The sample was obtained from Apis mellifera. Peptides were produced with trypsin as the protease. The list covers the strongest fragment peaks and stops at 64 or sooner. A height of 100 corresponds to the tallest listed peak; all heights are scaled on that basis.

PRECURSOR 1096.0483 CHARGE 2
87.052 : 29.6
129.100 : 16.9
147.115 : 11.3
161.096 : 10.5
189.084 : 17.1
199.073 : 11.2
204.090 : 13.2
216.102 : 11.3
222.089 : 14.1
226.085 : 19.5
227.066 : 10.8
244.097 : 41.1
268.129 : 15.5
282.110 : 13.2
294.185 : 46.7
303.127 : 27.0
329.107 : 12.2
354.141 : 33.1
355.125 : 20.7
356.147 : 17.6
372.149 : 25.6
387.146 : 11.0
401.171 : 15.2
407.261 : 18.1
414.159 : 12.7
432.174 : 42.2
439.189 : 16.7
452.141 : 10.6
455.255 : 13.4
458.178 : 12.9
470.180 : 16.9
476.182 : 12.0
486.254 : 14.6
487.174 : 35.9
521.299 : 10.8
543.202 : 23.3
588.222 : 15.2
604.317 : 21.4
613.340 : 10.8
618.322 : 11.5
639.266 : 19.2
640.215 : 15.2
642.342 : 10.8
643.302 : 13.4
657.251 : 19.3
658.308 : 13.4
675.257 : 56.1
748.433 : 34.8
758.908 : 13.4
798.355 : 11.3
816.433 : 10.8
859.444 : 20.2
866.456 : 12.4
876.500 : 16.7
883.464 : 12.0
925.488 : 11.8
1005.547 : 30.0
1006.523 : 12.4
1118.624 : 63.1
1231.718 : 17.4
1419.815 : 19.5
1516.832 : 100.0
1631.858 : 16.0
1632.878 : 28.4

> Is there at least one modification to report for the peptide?
Modifications to report: none.

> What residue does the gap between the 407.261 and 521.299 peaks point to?
The two peaks differ by 114.038; this matches asparagine (N), residue mass 114.043.

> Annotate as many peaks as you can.
1516.832 (y13), 1118.624 (y9), 675.257 (b6), 294.185 (y2), 432.174 (b4), 487.174 (internal-NEQD), 748.433 (y6), 354.141 (internal-NEQ-H2O), 1005.547 (y8), 87.052 (Imm-N), 1632.878 (y14 iso1), 303.127 (b3), 372.149 (internal-NEQ), 543.202 (b5-NH3), 859.444 (y7-NH3), 1419.815 (y12), 657.251 (b6-H2O), 407.261 (y3), 1231.718 (y10), 189.084 (b2), 129.100 (y1-H2O), 470.180 (internal-EQDP), 876.500 (y7), 1631.858 (y14), 401.171 (internal-DPST), 455.255 (internal-NLNI), 758.908 (y13++), 414.159 (b4-H2O), 147.115 (y1), 521.299 (y4), 816.433 (y14++), 161.096 (a2)

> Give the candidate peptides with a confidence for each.
STNEQDPSTLLEQNLNIFK
Probability correct: 99%